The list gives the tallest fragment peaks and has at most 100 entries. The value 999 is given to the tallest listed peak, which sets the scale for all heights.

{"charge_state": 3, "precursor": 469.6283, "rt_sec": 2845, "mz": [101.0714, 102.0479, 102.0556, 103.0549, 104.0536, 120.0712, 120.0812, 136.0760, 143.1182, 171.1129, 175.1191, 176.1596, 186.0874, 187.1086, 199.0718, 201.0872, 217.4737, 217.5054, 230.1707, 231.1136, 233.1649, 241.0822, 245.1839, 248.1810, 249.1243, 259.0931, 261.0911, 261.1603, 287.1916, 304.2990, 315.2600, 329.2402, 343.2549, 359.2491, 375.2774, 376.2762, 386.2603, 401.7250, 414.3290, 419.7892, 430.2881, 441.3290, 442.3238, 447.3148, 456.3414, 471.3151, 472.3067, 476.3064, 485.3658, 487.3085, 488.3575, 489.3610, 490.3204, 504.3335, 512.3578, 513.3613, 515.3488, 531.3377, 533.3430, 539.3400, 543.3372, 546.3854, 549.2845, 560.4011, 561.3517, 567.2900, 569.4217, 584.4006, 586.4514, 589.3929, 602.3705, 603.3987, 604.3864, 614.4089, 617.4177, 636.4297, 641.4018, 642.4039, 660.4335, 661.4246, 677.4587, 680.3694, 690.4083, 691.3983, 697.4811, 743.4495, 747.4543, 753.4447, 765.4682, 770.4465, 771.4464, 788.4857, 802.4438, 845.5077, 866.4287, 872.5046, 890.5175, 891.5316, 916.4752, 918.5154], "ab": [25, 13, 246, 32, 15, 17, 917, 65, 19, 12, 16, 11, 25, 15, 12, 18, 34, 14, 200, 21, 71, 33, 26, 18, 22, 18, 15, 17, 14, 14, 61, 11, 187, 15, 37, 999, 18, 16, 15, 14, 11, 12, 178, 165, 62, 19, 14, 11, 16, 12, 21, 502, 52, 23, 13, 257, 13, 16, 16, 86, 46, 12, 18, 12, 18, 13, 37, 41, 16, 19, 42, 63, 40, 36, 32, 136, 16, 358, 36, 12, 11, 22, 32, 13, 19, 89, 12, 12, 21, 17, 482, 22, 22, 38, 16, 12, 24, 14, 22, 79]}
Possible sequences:
#1 (+229.16)-IVAEEFLK(+229.16) (high)
Molecular formula: C61[13C]8H113N11[15N]2O17; Precursor mass error: +3.1 ppm; Matched intensity: 74%; Backbone bonds with an ion: 7 of 7; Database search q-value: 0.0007; From protein: Actin related protein 2/3 complex, subunit 4 (Arpc4, A0ABZ3NNN1); Location: 204-211; Organism: Rattus norvegicus; Precursor neutral mass: 1405.863 Da
Peak assignments: 102.0556 imm. E, 120.0812 imm. F, 143.1182 int. VA-CO, 171.1129 int. VA, 201.0872 int. AE, 230.1707 intact tag, 233.1649 int. FL-CO, 241.0822 int. EE-H2O, 245.1839 y2 2+, 259.0931 int. EE, 261.1603 int. FL, 315.2600 a1, 343.2549 b1, 359.2491 y1-NH3, 376.2762 y1, 414.3290 a2, 442.3238 b2, 485.3658 a3, 489.3610 y2, 513.3613 b3, 614.4089 a4, 636.4297 y3, 642.4039 b4, 743.4495 a5, 765.4682 y4, 771.4464 b5, 890.5175 a6, 918.5154 b6

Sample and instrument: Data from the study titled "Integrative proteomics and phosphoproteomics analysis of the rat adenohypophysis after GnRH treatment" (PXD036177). Source organism: Rattus norvegicus. Sample details: material: adenohypophysis; multiplexed conditions: negative control and GnRH (gonadorelin) treated. Proteolysis: trypsin. Fragmentation was carried out by HCD, with Q Exactive HF as the instrument.